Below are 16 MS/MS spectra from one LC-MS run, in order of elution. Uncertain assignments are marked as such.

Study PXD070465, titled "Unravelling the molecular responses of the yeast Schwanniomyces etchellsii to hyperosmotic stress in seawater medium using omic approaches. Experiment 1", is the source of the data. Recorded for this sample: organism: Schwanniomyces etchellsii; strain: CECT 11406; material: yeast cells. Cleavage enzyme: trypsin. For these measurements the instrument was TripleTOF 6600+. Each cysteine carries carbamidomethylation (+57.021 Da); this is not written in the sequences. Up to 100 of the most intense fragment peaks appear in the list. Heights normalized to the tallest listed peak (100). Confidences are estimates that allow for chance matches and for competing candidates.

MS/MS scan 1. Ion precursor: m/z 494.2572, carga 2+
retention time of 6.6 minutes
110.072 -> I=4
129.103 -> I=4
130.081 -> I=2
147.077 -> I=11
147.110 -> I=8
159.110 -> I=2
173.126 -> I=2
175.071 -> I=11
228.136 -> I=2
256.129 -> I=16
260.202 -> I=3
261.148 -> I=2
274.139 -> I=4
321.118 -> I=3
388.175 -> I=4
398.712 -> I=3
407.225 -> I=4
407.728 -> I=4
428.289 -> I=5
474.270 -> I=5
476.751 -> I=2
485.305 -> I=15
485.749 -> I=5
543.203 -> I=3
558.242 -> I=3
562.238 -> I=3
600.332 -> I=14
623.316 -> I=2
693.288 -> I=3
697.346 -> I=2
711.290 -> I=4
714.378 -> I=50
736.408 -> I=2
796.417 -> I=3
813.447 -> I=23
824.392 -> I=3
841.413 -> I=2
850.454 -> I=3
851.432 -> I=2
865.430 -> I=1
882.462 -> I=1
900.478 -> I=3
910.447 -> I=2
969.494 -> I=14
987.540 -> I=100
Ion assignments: y1-H2O (129.103) | a2 (147.077) | y1 (147.110) | b2 (175.071) | b3-H2O (256.129) | y2 (260.202) | b3 (274.139) | b4 (388.175) | y8-NH3++ (398.712) | y8++ (407.225) | y4 (428.289) | y5 (485.305) | precursor-NH3++ (485.749) | b6-NH3 (543.203) | y6 (600.332) | y7-NH3 (697.346) | b8-NH3 (711.290) | y7 (714.378) | y8-NH3 (796.417) | y8 (813.447) | b9-NH3 (824.392) | b9 (841.413) | y9-H2O (882.462) | y9 (900.478)
Best candidate: SSVNDGPAIK
Assignment confidence: 0.99
Alternatives: none found

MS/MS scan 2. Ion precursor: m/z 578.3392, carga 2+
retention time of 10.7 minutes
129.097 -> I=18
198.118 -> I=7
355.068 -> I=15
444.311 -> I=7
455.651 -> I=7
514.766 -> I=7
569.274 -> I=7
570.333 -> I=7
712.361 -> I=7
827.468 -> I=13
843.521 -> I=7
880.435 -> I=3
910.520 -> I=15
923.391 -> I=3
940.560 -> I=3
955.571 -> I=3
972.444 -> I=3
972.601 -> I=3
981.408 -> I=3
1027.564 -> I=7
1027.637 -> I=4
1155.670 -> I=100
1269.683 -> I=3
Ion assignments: y4 (444.311) | b7 (712.361) | y8 (827.468) | y9 (940.560) | y10 (1027.564) | precursor (1155.670)
Best candidate: KSIGPNDVVVK
Assignment confidence: 0.90
Alternatives: none found

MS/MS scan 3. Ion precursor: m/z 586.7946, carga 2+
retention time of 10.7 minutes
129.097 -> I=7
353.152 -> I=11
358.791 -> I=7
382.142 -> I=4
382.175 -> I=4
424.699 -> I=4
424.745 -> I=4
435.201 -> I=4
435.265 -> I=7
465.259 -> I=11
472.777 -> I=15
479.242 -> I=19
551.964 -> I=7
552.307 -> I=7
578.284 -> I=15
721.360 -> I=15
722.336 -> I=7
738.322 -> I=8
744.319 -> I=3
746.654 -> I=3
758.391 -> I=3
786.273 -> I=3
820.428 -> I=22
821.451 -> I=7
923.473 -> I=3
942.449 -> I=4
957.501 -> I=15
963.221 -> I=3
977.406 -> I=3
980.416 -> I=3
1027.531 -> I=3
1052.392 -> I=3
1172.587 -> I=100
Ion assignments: b3 (353.152) | b4-NH3 (435.201) | y3 (435.265) | y8++ (479.242) | precursor-NH3++ (578.284) | y6 (721.360) | b7 (738.322) | y7 (820.428) | y8 (957.501)
Best candidate: NTHVGNDFIR
Assignment confidence: 0.90
Alternatives: none found

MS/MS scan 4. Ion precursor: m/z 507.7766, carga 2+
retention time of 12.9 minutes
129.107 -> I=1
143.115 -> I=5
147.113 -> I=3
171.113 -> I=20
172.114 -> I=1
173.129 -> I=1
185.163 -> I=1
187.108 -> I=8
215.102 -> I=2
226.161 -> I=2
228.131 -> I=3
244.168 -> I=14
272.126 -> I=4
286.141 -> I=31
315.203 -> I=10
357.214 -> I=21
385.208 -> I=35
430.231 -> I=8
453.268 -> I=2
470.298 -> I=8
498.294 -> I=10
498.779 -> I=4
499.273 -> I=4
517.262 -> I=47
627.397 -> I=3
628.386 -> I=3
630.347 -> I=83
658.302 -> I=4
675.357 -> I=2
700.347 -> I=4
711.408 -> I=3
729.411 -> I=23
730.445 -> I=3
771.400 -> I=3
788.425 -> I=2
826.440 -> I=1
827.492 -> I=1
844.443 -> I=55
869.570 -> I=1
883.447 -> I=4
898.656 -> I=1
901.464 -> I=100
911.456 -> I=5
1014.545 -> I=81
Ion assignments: y1 (147.113) | b2 (171.113) | b2 iso1 (172.114) | int. DV-CO (187.108) | int. DV (215.102) | y2 (244.168) | int. GDV (272.126) | b3 (286.141) | y3 (315.203) | a4 (357.214) | b4 (385.208) | y4 (430.231) | a5 (470.298) | b5 (498.294) | y5 (517.262) | y6 (630.347) | b7 (700.347) | y7-H2O (711.408) | y7 (729.411) | y8-H2O (826.440) | y8 (844.443) | y9-H2O (883.447) | y9 (901.464) | precursor (1014.545)
Best candidate: IGDVISDAPK
Assignment confidence: 0.99
Alternatives: none found

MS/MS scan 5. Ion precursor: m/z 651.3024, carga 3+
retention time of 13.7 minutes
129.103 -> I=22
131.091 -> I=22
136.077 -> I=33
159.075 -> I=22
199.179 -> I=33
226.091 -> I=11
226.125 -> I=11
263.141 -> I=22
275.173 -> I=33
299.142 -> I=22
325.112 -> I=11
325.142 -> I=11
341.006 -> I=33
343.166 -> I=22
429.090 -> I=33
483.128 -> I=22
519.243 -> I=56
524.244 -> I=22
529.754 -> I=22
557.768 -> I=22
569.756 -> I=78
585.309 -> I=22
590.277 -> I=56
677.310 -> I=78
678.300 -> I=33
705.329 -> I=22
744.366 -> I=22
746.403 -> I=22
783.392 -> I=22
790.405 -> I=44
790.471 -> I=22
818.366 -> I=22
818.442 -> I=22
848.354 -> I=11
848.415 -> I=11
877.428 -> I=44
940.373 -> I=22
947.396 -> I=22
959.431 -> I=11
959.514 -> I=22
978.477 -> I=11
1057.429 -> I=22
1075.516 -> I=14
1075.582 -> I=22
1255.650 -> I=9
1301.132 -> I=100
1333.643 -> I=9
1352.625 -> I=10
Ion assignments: y1-H2O (129.103) | Y immonium (136.077) | y2 (275.173) | a2 (299.142) | y4 (519.243) | y5 (590.277) | y6 (677.310) | y7 (790.405) | y8 (877.428) | y9 (978.477)
Best candidate: YYKEFENTSISAEDQK
Assignment confidence: 0.90
Alternatives: none found

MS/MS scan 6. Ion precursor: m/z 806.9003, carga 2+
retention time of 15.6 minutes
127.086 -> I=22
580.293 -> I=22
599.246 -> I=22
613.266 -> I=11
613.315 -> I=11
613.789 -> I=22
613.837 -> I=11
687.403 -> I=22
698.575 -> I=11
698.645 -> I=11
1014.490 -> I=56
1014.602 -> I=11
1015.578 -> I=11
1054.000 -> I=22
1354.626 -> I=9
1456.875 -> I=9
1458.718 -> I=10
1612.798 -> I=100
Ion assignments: a2 (127.086) | b7 (599.246) | y6 (687.403) | y14 (1458.718) | precursor (1612.798)
Best candidate: GPNGEGSPTEVNSVLR
Assignment confidence: 0.60
Alternatives: none found

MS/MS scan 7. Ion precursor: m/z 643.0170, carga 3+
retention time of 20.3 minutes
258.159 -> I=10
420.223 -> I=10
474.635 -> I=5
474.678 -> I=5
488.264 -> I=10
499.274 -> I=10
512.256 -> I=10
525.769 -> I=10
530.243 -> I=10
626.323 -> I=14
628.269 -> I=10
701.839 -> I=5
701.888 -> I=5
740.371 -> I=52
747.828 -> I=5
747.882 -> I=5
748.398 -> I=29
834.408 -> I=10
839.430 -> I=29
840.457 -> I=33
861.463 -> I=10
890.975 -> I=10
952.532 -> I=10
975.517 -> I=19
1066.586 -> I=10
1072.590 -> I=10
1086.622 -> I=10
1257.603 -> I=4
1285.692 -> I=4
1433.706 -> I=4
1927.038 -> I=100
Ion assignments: b2 (258.159) | b8++ (420.223) | y8++ (488.264) | b6 (626.323) | b7 (740.371) | y6 (748.398) | b8 (839.430) | b16++ (890.975) | b9 (952.532) | y8 (975.517) | precursor (1927.038)
Best candidate: TRPDGVNVINIGKTWEK
Assignment confidence: 0.90
Alternatives: none found

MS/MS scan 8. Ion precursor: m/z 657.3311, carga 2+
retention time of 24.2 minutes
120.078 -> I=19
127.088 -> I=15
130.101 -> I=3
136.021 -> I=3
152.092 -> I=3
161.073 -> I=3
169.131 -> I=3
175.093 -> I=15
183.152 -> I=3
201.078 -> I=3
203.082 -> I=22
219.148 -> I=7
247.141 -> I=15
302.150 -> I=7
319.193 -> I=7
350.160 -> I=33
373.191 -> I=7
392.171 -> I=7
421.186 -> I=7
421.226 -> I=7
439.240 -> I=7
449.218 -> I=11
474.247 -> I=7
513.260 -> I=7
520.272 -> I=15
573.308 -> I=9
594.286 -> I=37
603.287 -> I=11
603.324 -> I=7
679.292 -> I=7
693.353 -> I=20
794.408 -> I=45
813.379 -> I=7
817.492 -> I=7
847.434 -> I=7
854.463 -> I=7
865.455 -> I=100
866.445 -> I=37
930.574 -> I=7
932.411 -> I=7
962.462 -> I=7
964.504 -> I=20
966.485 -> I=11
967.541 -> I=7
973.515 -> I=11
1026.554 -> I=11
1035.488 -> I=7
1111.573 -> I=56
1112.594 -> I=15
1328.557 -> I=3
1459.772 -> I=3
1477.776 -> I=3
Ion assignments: F immonium (120.078) | a2 (175.093) | b2 (203.082) | int. FV-CO (219.148) | int. FV (247.141) | a4 (421.226) | b4 (449.218) | y9-NH3++ (474.247) | y5 (594.286) | b6-H2O (603.287) | y6 (693.353) | y7 (794.408) | y8-H2O (847.434) | y9 (964.504) | y10 (1111.573)
Best candidate: AMFVATVGENFK
Assignment confidence: 0.99
Alternatives: none found

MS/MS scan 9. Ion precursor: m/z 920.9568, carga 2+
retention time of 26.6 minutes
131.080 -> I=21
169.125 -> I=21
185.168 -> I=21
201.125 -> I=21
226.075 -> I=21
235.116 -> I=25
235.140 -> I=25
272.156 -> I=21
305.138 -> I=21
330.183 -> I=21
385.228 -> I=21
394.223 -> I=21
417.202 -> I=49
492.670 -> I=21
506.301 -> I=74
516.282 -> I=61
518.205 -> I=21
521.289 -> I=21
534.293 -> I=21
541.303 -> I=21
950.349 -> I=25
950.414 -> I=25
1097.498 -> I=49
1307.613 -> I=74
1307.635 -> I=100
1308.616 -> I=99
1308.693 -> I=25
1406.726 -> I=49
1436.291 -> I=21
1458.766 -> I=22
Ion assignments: b2 (201.125) | b3 (272.156) | a5 (506.301) | b5-H2O (516.282) | b5 (534.293) | y10 (950.414) | y11 (1097.498) | y13 (1307.613) | y13 iso1 (1308.616)
Best candidate: TVAYVPLFGSDAEASSAR
Assignment confidence: 0.90
Alternatives: none found

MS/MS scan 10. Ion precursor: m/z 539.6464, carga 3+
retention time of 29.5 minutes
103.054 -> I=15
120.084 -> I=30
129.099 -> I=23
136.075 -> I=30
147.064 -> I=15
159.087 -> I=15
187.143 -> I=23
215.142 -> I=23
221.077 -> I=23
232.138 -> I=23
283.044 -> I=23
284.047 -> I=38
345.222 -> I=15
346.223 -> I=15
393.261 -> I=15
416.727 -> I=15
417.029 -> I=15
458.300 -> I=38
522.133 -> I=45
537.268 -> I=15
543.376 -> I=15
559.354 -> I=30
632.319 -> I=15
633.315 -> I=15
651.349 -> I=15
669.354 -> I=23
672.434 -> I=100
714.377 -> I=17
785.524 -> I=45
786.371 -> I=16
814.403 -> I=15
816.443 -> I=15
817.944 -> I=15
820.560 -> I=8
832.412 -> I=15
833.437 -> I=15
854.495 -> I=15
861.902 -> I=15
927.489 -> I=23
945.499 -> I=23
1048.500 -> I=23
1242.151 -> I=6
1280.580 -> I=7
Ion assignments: Y immonium (136.075) | y7++ (393.261) | y4 (458.300) | y5 (559.354) | b7-H2O (651.349) | b7 (669.354) | y6 (672.434) | y7 (785.524) | b8-H2O (814.403) | b8 (832.412) | b9-H2O (927.489) | b9 (945.499)
Best candidate: VNTLSPGYILTPLTK
Assignment confidence: 0.90
Alternatives: none found

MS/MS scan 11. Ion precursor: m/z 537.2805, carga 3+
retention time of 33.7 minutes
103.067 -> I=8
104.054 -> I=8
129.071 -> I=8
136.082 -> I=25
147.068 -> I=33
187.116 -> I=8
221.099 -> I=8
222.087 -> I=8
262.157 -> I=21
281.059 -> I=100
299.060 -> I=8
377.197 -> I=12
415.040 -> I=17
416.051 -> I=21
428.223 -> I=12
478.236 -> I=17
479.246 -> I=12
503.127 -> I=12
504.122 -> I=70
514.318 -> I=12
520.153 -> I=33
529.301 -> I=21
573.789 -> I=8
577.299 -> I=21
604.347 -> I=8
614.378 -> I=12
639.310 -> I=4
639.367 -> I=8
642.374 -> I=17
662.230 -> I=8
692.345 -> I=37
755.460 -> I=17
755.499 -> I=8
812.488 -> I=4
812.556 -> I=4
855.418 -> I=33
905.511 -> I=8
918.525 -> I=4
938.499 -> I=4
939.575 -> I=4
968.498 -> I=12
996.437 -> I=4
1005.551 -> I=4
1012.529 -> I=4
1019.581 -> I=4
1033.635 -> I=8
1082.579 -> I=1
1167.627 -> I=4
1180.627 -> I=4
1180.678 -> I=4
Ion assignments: M immonium (104.054) | y2 (262.157) | y4 (478.236) | y5 (577.299) | a7 (614.378) | b7 (642.374) | b8 (755.460) | b9 (918.525) | y10 (1180.627)
Best candidate: GAMGIVLIYDVTDSR
Assignment confidence: 0.90
Alternatives: none found

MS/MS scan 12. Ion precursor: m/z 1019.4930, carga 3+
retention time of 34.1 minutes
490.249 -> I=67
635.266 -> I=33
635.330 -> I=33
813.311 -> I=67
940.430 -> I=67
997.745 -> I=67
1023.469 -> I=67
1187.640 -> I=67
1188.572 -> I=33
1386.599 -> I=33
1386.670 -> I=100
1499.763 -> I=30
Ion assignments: y4 (490.249) | b6 (635.266) | y8 (940.430) | b9 (1023.469) | y10 (1188.572) | b12 (1386.670)
Best candidate: GDIYGEKPYLYSPALNSFTYMGVDLDK
Assignment confidence: 0.60
Alternatives: none found

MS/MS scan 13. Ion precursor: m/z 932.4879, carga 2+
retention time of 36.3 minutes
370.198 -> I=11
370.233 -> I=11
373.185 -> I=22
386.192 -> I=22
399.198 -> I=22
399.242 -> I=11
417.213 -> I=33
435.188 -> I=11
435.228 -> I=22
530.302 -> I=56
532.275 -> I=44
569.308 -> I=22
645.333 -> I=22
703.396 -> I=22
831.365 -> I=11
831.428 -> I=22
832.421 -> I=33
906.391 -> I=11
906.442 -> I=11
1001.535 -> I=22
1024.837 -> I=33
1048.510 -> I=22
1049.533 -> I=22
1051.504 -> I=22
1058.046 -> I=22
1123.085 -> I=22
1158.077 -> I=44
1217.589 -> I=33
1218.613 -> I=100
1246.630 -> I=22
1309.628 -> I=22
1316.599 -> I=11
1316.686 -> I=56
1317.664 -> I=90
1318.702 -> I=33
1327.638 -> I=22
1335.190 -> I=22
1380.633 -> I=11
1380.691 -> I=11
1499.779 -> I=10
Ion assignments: b4-H2O (417.213) | b4 (435.228) | b5-H2O (530.302) | y5 (532.275) | y8 (831.428) | y16++ (832.421) | y10 (1001.535) | y12 (1217.589) | y13 (1316.686) | y15-NH3 (1499.779)
Best candidate: SLFSIVDTGIEGLNSSPK
Assignment confidence: 0.90
Alternatives: none found

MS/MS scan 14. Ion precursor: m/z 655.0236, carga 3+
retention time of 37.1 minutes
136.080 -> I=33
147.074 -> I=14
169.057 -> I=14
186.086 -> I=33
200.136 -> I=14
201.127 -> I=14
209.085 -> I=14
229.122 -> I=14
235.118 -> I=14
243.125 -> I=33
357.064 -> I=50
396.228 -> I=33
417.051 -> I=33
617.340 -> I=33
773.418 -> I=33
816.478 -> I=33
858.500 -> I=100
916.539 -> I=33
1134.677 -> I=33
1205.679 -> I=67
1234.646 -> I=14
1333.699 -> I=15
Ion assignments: b2 (186.086) | y5 (617.340) | y7 (858.500) | y10 (1205.679)
Best candidate: GQFTPVQAYLQIDEIIK
Assignment confidence: 0.90
Alternatives: none found

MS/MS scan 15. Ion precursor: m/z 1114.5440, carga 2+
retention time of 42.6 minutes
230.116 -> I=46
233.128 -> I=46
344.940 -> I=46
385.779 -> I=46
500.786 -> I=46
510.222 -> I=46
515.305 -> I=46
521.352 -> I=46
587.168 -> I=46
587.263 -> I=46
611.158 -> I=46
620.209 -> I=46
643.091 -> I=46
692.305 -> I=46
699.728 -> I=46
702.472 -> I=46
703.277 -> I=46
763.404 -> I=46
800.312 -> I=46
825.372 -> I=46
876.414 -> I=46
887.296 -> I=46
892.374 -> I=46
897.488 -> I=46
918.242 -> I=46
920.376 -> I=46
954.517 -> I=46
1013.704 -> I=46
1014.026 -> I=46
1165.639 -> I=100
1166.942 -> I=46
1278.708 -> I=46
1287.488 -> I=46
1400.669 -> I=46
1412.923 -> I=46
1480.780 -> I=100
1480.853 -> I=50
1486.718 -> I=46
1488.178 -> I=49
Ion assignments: y7 (763.404) | y11 (1165.639) | y12 (1278.708) | y14 (1480.780)
Best candidate: MAESDTISDLTSTLGLLSSMR
Assignment confidence: 0.60
Alternatives: none found

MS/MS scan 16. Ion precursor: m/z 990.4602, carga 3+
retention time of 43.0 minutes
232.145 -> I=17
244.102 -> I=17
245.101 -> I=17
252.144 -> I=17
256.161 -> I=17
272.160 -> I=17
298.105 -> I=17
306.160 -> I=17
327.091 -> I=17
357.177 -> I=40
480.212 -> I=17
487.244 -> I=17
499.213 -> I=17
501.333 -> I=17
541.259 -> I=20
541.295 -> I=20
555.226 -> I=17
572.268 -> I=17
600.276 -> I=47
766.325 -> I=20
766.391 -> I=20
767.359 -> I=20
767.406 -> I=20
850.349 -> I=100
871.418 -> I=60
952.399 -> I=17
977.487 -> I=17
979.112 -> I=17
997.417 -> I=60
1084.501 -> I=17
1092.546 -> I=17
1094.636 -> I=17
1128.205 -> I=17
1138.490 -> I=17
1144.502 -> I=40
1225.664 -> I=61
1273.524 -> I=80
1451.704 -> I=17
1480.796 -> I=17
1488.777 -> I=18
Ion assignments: y2 (306.160) | int. LQD (357.177) | y7++ (499.213) | b5 (541.295) | b7-NH3 (767.359) | y6 (850.349) | b8 (871.418) | y7 (997.417) | y18-H2O++ (1084.501) | y8 (1144.502) | b11 (1225.664) | y9 (1273.524) | b14-NH3 (1451.704)
Best candidate: AILQDENSLLQDAGDLEFFNEDWMR
Assignment confidence: 0.90
Alternatives: none found